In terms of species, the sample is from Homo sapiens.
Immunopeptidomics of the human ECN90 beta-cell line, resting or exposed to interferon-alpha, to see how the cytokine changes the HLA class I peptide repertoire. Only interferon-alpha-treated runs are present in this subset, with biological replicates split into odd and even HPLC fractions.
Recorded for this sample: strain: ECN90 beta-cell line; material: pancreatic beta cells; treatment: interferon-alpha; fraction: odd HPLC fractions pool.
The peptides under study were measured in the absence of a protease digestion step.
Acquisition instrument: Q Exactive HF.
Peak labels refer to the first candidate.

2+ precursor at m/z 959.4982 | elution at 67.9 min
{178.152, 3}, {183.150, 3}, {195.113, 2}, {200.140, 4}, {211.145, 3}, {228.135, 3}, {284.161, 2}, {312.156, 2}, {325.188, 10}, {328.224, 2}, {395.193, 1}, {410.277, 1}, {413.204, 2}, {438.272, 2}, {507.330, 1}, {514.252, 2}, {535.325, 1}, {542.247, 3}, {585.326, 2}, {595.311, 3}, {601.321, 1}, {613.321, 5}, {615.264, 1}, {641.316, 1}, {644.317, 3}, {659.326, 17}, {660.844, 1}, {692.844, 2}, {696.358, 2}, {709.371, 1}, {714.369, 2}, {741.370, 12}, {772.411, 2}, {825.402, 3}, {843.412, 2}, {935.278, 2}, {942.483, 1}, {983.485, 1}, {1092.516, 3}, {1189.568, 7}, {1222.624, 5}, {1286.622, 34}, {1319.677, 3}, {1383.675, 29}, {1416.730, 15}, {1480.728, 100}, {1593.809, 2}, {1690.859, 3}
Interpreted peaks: y10 1092.516, y11 +P 1189.568, y12 +P 1286.622, y13 +P 1383.675, y14 +P 1480.728, y15 +L 1593.809, y16 +P 1690.859, b2 +NL 228.135, b3 +P 325.188, b4 +L 438.272, b5 +P 535.325, y12-CH4SO 1222.624, y13-CH4SO 1319.677, y14-CH4SO 1416.730, a2 200.140, a4 410.277, a5 507.330, int(LP-CO) 183.150, int(PP) 195.113, int(LP) 211.145
Matches:
1. NLPLPPPPPPRGGDLM[+15.9949]AY, high
Modified residues: oxidation on M16
Calculated mass: 1916.9819 Da
Error: -0.0 ppm
Bonds covered: 7 of 17
Order taken from the database: N1-L2, P9-Y18